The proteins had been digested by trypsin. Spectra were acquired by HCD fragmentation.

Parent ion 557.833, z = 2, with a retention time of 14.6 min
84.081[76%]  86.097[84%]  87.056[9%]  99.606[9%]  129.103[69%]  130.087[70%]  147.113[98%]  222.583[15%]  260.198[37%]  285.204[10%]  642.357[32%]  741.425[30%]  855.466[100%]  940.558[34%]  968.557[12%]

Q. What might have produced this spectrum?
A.
#1 KRVEEVNIK, 0.99

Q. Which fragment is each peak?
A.
- y1, 147.113
- y2, 260.198
- b2, 285.204
- b5, 642.357
- b6, 741.425
- b7, 855.466
- b8, 968.557
- y1-H2O, 129.103
- y1-NH3, 130.087
- a8, 940.558
- imm(K-NH3), 84.081
- imm(L/I), 86.097
- imm(N), 87.056

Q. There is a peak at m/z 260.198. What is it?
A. The peak at m/z 260.198 comes from y2, that is, the last 2 residues (IK), charge 1+.